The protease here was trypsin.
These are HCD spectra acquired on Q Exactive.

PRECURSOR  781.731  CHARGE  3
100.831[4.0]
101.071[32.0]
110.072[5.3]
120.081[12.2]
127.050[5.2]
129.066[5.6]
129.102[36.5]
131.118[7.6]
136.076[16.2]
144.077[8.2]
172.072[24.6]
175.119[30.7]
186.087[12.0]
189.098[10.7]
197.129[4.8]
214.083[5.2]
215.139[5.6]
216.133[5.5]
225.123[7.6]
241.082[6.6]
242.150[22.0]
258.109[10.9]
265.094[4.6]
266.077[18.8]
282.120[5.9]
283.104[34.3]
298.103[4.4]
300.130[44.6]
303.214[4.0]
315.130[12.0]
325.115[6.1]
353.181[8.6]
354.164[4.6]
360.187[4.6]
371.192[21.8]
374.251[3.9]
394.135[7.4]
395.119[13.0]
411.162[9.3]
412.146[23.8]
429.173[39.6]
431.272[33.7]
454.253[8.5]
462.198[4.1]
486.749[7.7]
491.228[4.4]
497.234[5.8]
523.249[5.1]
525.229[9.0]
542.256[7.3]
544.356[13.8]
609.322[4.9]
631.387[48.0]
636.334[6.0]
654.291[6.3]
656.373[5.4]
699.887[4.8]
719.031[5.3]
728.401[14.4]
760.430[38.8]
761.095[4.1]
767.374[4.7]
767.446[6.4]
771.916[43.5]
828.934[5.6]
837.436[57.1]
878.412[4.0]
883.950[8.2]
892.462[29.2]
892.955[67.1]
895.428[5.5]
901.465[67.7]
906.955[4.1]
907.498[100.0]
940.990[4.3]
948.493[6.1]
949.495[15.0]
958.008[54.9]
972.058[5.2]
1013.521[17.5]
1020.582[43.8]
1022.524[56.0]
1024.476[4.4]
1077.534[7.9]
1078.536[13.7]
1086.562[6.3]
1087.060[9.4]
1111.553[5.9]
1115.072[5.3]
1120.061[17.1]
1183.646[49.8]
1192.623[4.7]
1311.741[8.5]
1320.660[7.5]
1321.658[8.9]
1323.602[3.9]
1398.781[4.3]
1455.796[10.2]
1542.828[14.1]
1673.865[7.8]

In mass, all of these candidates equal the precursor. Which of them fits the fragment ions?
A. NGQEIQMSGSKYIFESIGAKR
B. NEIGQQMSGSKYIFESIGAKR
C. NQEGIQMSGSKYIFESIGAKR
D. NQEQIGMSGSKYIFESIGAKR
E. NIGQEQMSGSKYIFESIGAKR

A, sequence NGQEIQMSGSKYIFESIGAKR. Matches among the b and y ions: 31 for A, 25 for B, 27 for C, 23 for D and 25 for E.

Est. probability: 99%
What each peak is: y1 175.119, y2 303.214, y3 374.251, y4 431.272, y5 544.356, y6 631.387, y7 760.430, y8 907.498, y8++ 454.253, y9 1020.582, y10 1183.646, y11 1311.741, y11++ 656.373, y12 1398.781, y12++ 699.887, y13 1455.796, y13++ 728.401, y14 1542.828, y14++ 771.916, y15 1673.865, y15++ 837.436, y16++ 901.465, y17++ 958.008, y18++ 1022.524, y19++ 1086.562, y20++ 1115.072, b2 172.072, b3 300.130, b4 429.173, b5 542.256, b12 1323.602, y16-H2O++ 892.462, y16-NH3++ 892.955, y17-NH3++ 949.495, y18-H2O++ 1013.521, b3-H2O 282.120, b3-NH3 283.104, b4-H2O 411.162, b4-NH3 412.146, b5-NH3 525.229, a2 144.077, GA internal 129.066, GQ internal 186.087, SK internal 216.133, IQ internal 242.150, QE internal 258.109, GQE internal 315.130, QEI-H2O internal 353.181, SGSK internal 360.187, QEI internal 371.192, imm. Q 101.071, imm. F 120.081, imm. Y 136.076, y19++ iso1 1087.060